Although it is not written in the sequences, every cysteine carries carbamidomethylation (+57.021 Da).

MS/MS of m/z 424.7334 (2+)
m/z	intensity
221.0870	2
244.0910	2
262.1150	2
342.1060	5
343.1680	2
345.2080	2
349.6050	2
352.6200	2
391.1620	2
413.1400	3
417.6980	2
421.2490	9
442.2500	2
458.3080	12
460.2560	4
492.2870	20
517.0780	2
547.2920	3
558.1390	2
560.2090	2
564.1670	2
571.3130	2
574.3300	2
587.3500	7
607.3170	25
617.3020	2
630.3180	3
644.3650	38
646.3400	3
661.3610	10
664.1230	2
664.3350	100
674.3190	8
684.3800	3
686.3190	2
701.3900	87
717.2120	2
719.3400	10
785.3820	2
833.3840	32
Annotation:
y7 701.3900
y6 644.3650
y4 458.3080
y5 587.3500
y7-NH3 684.3800
b4 391.1620
b3 262.1150
GGE internal 244.0910
Suggested sequence: FGGELLGR
Conf.: almost certain, 98%
PTMs: none; Formula: C38H61N11O11; Monoisotopic mass: 847.4552 Da; Mass error: -3.5 ppm; Explained intensity: 36%; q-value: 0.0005; Taxon: Periconia digitata; Neutral mass: 847.452 Da; Residues whose order the peaks leave open: L5-R8

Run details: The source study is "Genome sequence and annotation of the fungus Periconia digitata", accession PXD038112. Source organism: Periconia digitata. Protease for the digest: trypsin. Data acquired on timsTOF Pro.